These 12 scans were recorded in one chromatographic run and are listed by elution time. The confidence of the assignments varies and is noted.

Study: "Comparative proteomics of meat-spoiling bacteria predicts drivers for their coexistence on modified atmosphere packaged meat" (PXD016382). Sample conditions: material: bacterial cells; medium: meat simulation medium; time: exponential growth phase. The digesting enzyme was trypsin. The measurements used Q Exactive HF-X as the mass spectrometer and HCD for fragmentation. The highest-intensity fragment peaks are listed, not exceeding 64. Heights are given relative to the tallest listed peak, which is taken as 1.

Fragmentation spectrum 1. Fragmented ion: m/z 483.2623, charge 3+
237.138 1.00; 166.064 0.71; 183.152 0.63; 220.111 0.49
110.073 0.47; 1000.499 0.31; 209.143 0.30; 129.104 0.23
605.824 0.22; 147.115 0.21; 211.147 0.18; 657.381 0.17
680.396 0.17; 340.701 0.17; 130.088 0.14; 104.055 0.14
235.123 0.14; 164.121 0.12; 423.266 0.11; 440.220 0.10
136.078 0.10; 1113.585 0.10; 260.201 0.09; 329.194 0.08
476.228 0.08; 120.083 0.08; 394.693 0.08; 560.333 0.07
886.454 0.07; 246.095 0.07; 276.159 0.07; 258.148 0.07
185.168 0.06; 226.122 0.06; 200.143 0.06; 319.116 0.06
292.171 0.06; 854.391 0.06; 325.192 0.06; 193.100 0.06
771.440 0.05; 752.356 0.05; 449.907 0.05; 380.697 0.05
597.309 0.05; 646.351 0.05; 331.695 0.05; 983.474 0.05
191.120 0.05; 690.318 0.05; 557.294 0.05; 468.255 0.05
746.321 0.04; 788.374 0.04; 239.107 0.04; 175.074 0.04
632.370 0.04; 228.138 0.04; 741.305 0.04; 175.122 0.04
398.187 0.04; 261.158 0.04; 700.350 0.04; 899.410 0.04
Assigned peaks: {"b2": 237.138, "int. PI-CO": 183.152, "immonium H": 110.073, "y8": 1000.499, "a2": 209.143, "y1-H2O": 129.104, "y10 2+": 605.824, "y1": 147.115, "int. PI": 211.147, "y5": 657.381, "y1-NH3": 130.088, "int. HP": 235.123, "y3": 423.266, "int. PIND": 440.220, "immonium Y": 136.078, "y9": 1113.585, "y2": 260.201, "y5 2+": 329.194, "y4": 560.333, "y7": 886.454, "int. IN-CO": 200.143, "int. PIN": 325.192, "y11 3+": 449.907, "y10-NH3 2+": 597.309, "y8-NH3": 983.474, "y9 2+": 557.294, "int. IN": 228.138, "int. PHY": 398.187}
Proposed peptide: VHPINDNPHYLK as its M+1 isotope (prob. 0.99)

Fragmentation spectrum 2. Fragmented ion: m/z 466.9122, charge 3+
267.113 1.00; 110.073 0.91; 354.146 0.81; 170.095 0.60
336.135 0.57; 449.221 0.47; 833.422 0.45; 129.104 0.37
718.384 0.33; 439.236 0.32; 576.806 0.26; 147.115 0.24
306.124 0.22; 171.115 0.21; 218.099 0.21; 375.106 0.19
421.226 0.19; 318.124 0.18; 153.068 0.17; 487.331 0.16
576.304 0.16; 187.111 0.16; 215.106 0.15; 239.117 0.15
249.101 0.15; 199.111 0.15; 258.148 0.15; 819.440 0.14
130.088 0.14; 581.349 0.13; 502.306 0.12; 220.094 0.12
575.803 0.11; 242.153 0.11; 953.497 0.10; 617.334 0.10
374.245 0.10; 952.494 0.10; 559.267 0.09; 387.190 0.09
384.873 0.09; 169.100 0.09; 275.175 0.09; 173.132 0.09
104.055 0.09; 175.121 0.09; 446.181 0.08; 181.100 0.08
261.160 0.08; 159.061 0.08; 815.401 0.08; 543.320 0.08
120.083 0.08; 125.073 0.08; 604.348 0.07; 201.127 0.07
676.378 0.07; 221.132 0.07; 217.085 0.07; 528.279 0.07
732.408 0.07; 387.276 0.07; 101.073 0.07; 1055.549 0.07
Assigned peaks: {"y1-H2O": 129.104, "y1": 147.115, "y1-NH3": 130.088, "y3": 374.245, "y2": 261.160, "immonium F": 120.083, "y8 2+": 528.279, "a1": 101.073, "y8": 1055.549}
Proposed peptide: QVDELYEFLNK as its M+1 isotope (prob. 0.35)

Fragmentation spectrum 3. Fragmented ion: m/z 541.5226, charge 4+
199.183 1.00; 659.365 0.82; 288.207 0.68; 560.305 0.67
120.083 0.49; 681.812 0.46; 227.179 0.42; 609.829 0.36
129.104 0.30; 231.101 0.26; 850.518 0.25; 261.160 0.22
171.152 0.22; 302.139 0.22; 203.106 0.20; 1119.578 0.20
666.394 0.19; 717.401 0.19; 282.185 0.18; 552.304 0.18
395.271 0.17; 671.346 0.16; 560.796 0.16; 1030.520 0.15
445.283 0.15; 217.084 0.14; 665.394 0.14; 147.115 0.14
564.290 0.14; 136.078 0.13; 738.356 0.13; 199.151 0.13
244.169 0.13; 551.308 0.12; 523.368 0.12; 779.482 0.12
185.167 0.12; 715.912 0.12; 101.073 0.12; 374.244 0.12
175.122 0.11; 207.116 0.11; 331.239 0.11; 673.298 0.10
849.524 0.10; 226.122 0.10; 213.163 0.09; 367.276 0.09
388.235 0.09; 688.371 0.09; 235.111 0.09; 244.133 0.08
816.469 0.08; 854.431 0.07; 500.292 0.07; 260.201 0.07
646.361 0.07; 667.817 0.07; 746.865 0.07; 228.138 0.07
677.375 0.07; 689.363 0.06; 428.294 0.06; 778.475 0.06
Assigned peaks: {"immonium F": 120.083, "b11 2+": 681.812, "y1-H2O": 129.104, "y2": 261.160, "y6-NH3": 671.346, "y4": 445.283, "y1": 147.115, "b12 2+": 738.356, "immonium Q": 101.073, "y3": 374.244, "a2": 207.116, "b11-NH3 2+": 673.298, "y6": 688.371, "b2": 235.111, "y2-NH3": 244.133}
Proposed peptide: FSEEKVEHFNN[+0.9840]LQDALNK (prob. 0.50); alternatively FSEEKVEHFN[+0.9840]NLQDALNK (prob. 0.45)

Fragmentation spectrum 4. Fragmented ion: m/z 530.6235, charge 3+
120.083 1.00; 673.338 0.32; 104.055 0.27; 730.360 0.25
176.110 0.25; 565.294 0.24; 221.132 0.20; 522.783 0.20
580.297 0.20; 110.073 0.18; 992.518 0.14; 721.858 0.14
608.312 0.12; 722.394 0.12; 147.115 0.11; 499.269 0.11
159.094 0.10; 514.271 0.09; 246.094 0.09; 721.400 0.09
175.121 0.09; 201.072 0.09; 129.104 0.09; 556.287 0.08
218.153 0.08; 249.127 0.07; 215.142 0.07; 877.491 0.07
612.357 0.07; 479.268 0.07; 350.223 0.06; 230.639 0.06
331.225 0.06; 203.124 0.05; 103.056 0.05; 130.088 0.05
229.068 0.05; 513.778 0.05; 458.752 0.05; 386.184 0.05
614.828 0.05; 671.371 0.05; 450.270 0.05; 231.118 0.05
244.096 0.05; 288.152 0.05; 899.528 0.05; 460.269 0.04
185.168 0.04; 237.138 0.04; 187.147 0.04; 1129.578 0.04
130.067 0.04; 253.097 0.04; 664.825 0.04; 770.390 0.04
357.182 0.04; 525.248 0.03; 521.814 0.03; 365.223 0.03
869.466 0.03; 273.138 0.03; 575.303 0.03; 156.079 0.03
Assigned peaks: {"immonium F": 120.083, "y10 2+": 565.294, "a2": 221.132, "immonium H": 110.073, "y9": 992.518, "y5": 608.312, "y1": 147.115, "y6": 721.400, "y1-H2O": 129.104, "y10-H2O 2+": 556.287, "y2": 218.153, "b2": 249.127, "int. TL": 215.142, "y8": 877.491, "y4": 479.268, "int. LVH": 350.223, "y1-NH3": 130.088, "y11 2+": 614.828, "y12 2+": 671.371, "b2-H2O": 231.118, "int. EN": 244.096, "int. VH": 237.138, "int. TL-CO": 187.147, "y10": 1129.578, "int. HN[+0.9840]": 253.097, "b7": 770.390, "int. IEN": 357.182, "y3": 365.223, "b8": 869.466}
Proposed peptide: FTLVHN[+0.9840]GVIENFAK (prob. 0.99)

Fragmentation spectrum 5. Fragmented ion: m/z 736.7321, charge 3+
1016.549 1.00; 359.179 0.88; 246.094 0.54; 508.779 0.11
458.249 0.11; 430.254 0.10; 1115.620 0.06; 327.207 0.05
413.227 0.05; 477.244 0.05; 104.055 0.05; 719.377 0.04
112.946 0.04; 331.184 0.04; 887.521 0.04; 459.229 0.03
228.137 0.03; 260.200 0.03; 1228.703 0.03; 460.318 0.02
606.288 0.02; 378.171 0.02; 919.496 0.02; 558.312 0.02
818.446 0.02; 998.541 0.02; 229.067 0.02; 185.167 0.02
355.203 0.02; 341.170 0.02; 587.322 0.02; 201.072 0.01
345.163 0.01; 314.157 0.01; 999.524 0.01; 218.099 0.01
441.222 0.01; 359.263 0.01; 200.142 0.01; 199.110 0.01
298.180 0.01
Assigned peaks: nothing assigned
Proposed peptide: unidentified

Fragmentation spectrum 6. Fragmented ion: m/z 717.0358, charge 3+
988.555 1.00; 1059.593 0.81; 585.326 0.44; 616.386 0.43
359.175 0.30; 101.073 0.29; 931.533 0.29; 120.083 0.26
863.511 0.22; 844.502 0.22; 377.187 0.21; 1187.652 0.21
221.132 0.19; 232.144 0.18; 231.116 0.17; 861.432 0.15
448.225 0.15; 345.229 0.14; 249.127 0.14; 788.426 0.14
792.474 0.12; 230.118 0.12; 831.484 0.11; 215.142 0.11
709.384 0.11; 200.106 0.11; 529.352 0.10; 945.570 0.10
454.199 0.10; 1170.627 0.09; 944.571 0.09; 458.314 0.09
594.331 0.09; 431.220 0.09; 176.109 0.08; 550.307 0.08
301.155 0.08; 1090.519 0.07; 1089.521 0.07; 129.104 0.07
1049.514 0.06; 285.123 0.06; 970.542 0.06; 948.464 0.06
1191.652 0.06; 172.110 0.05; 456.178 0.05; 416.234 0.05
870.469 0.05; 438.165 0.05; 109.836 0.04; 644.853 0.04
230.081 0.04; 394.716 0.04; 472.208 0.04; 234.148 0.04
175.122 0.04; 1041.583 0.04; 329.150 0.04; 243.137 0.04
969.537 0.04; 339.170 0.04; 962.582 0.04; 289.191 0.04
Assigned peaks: {"immonium F": 120.083, "y8": 861.432, "y4-NH3 2+": 200.106, "y8 2+": 431.220, "y10": 1049.514, "y9": 948.464, "y4": 416.234, "b8": 870.469, "y1": 175.122, "b9": 969.537}
Proposed peptide: LKN[+0.9840]GDIVEVMTSPNSFGPSR (prob. 0.75)

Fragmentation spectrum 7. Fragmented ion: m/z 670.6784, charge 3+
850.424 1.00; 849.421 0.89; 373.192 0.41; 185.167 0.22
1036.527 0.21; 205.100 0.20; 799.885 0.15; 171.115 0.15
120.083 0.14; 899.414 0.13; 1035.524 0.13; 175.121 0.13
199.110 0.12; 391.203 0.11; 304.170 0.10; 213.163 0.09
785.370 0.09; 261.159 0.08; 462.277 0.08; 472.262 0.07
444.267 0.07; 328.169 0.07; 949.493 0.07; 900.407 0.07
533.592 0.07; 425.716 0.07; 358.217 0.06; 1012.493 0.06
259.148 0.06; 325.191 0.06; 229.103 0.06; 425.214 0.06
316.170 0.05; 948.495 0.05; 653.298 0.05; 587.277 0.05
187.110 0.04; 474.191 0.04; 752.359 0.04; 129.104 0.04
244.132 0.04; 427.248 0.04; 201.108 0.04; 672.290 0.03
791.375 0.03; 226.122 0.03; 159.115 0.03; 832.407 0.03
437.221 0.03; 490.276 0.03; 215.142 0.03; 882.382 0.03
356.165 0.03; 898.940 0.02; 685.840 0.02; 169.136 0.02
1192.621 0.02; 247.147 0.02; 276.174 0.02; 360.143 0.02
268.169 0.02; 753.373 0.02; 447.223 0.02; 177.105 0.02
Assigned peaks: {"y16 2+": 850.424, "a2": 185.167, "y15 2+": 799.885, "y9": 899.414, "b2": 213.163, "y8": 785.370, "y2": 261.159, "y10": 1012.493, "y1-H2O": 129.104, "y2-NH3": 244.132, "y15-NH3 2+": 791.375, "y9-NH3": 882.382, "y7-NH3 2+": 356.165, "y17 2+": 898.940, "y13 2+": 685.840, "y4": 447.223}
Proposed peptide: VLPTPMMNIINGGSHADNK as its M+1 isotope (prob. 0.90)

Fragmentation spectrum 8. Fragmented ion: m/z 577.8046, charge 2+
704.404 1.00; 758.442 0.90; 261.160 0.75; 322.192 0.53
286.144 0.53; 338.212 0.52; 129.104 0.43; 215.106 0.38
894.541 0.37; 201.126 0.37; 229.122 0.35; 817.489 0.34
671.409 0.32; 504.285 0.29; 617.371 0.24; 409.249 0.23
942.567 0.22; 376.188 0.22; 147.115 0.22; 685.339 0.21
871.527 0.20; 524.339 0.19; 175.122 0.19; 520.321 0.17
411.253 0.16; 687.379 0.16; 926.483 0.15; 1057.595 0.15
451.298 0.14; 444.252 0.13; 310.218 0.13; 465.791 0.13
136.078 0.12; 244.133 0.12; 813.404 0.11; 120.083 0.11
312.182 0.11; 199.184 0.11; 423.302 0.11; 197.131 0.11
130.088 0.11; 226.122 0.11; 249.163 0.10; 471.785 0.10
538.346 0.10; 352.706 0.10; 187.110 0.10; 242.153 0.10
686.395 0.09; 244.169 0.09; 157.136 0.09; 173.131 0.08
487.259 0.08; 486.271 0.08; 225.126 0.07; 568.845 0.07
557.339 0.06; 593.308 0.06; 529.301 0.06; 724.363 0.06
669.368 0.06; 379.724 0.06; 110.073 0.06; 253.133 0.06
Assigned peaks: {"y2": 322.192, "a2": 201.126, "b2": 229.122, "y5": 685.339, "y1": 175.122, "y7": 926.483, "y6": 813.404, "immonium F": 120.083}
Proposed peptide: VELQFTN[+0.9840]FR (prob. 0.75)

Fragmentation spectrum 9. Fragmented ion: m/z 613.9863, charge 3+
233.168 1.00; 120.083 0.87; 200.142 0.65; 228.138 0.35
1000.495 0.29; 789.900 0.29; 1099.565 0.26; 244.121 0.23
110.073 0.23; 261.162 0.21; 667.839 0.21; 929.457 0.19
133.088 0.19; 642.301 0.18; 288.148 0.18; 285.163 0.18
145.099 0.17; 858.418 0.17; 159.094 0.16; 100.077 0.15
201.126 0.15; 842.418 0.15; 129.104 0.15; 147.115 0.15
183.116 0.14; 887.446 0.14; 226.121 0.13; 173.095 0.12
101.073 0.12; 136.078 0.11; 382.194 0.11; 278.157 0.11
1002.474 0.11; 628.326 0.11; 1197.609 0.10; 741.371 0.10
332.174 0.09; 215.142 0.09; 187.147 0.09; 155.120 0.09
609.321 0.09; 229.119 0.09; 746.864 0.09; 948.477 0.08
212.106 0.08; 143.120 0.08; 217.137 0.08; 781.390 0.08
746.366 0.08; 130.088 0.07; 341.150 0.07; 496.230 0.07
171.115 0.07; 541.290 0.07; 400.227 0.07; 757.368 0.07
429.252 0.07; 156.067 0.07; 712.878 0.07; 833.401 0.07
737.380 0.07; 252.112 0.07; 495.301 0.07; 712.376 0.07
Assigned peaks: {"a2": 233.168, "immonium F": 120.083, "y13 2+": 789.900, "immonium H": 110.073, "b2": 261.162, "y11 2+": 667.839, "y5": 642.301, "y7": 842.418, "y1-H2O": 129.104, "y1": 147.115, "immonium Q": 101.073, "immonium Y": 136.078, "int. PFH": 382.194, "y2": 278.157, "y10": 1197.609, "y6": 741.371, "int. PFHNL": 609.321, "y1-NH3": 130.088, "b9-NH3 2+": 541.290, "int. PFHNLQ": 737.380}
Proposed peptide: FIPFHNLQTVSNYMK as its M+1 isotope (prob. 0.98)

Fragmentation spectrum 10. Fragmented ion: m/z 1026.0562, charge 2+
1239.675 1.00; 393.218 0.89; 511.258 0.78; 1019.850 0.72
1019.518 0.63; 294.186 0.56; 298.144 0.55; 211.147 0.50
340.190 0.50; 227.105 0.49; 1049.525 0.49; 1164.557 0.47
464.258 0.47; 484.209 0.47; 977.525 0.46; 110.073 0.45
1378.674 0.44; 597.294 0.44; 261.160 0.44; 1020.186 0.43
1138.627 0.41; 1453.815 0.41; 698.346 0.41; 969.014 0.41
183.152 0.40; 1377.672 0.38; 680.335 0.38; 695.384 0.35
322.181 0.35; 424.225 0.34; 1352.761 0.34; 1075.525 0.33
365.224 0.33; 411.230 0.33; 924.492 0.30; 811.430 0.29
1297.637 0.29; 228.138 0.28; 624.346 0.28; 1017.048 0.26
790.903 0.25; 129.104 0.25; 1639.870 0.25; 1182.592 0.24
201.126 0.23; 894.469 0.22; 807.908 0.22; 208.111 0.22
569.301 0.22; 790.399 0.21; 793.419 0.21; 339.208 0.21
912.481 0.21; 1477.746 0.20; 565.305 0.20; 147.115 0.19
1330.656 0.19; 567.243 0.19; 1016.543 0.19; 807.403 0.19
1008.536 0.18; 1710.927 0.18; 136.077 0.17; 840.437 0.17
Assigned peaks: {"y11": 1239.675, "b4-H2O": 393.218, "y4": 511.258, "int. PEA": 298.144, "b2": 211.147, "b3": 340.190, "int. PE": 227.105, "int. PEAGE": 484.209, "b6": 597.294, "y2": 261.160, "y10": 1138.627, "y13": 1453.815, "b7": 698.346, "y18 2+": 969.014, "a2": 183.152, "b7-H2O": 680.335, "y6": 695.384, "b3-H2O": 322.181, "y3": 424.225, "y12": 1352.761, "b4": 411.230, "y8": 924.492, "b8": 811.430, "y5": 624.346, "prec-NH3 2+": 1017.048, "y1-H2O": 129.104, "y15": 1639.870, "int. LS": 201.126, "b9-H2O": 894.469, "a6": 569.301, "b8-H2O": 793.419, "b9": 912.481, "y1": 147.115, "prec-H2O 2+": 1016.543, "y16": 1710.927, "immonium Y": 136.077}
Proposed peptide: LPEAGETITITTQALSYNK as its M+1 isotope (prob. 0.99)

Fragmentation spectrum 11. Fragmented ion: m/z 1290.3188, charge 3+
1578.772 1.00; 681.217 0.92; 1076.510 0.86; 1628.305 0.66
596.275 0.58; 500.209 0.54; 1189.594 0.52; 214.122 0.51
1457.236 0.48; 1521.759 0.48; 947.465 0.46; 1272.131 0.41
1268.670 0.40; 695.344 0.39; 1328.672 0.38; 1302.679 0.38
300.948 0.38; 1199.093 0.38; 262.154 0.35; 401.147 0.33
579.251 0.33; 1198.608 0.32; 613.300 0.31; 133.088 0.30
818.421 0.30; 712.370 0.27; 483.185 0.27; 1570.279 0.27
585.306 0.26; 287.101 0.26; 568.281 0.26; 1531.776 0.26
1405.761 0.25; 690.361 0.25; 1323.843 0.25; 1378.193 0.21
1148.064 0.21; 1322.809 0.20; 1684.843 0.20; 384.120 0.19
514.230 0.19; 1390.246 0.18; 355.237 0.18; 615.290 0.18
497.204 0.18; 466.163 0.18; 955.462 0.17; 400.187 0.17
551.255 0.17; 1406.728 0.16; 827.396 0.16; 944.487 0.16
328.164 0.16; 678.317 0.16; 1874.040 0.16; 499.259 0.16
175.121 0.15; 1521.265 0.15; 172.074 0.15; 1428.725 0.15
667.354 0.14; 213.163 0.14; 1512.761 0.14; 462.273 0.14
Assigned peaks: {"y27 2+": 1578.772, "y9": 1076.510, "y28 2+": 1628.305, "b6-NH3": 596.275, "b5": 500.209, "y10": 1189.594, "b2": 214.122, "y25 2+": 1457.236, "y26 2+ 13C": 1521.759, "y8": 947.465, "y21 2+": 1272.131, "b7-NH3": 695.344, "y22 2+": 1328.672, "y11": 1302.679, "y2": 262.154, "int. NNGD": 401.147, "y20 2+": 1198.608, "b6": 613.300, "y7": 818.421, "b7": 712.370, "b5-NH3": 483.185, "y27-NH3 2+": 1570.279, "a6": 585.306, "int. NGD": 287.101, "y13": 1531.776, "y6": 690.361, "y23 2+": 1378.193, "y19 2+": 1148.064, "y29 2+": 1684.843, "int. QLI": 355.237, "b9": 955.462, "int. NGDI": 400.187, "b8": 827.396, "y16 2+": 944.487, "b3": 328.164, "y1": 175.121, "y26 2+": 1521.265, "int. NG": 172.074, "y24 2+": 1428.725, "int. IV": 213.163, "y26-NH3 2+": 1512.761, "y4": 462.273}
Proposed peptide: VNNGDIVDQGTVLFTYEDKEVTQLIEEQNNTVSR as its M+1 isotope (prob. 0.99)

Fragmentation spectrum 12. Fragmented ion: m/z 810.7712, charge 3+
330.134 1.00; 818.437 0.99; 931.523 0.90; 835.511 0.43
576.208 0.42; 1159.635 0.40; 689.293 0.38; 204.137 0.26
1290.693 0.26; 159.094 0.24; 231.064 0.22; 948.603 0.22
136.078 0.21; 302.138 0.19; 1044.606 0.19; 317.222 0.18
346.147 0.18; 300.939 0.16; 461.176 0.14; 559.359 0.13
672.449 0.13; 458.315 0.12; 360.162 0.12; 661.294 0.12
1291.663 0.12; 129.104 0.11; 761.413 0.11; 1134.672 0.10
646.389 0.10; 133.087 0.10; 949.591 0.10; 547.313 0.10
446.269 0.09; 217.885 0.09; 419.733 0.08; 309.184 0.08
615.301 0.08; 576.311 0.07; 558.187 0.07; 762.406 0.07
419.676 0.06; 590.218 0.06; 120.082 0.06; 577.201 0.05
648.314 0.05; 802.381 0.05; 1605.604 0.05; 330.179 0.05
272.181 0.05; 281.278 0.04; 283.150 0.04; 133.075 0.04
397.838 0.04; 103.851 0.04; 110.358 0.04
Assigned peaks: {"y7": 835.511, "immonium W": 159.094, "y8": 948.603, "immonium Y": 136.078, "y5": 559.359, "y6": 672.449, "y4": 458.315, "y9": 1134.672, "b5": 576.311, "b11 2+": 648.314}
Proposed peptide: YGLNKPMAEQYWIYITGLLR as its M+1 isotope (prob. 0.85)